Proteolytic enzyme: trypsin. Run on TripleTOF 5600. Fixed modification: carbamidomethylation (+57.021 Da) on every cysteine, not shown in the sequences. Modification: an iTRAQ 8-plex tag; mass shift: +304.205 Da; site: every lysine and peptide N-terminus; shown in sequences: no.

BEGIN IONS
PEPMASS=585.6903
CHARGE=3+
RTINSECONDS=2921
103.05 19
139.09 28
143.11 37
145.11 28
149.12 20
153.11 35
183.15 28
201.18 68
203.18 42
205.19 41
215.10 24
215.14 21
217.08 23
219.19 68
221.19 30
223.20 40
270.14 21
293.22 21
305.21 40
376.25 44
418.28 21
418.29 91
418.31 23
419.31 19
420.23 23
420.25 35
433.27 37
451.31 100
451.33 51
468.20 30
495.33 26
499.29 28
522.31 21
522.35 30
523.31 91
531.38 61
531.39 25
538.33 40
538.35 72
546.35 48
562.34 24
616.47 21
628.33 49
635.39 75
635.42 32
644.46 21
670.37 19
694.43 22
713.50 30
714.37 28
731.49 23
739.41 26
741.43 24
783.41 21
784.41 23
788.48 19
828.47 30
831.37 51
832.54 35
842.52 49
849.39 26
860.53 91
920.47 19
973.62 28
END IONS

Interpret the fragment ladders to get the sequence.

Precursor m/z 585.6903, charge 3+, neutral mass 1754.049 Da.

y ladder, read from the C-terminal end, beginning with water plus a proton (19.018):
y1 451.31: +432.29 = K(+304.21)
y2 538.35: +87.04 = S
y3 635.39: +97.04 = P
The gap from the last y ion to the whole peptide (MH+) is 1119.67, which corresponds to an unresolved gap

b series, read from the N-terminus, beginning at a proton (1.007):
b1 418.29: +417.28 = L/I with the terminal +304.21
b2 531.38: +113.09 = L/I
b3 644.46: +113.08 = L/I
b4 731.49: +87.03 = S
b5 860.53: +129.04 = E
b6 973.62: +113.09 = L/I

Between the cleavages of b 973.62 and y 635.39, by the precursor mass: 147.05 = F

LLLSEIFPSK matches; calculated mass 1754.080 Da. The masses do not tell L from I, so that choice is not read from the ladders.

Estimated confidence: 0.90
Marked peaks:
451.31	y1
418.29	b1
860.53	b5
635.39	y3
538.35	y2
531.38	b2
842.52	b5-18
832.54	a5
973.62	b6
731.49	b4
616.47	a3
644.46	b3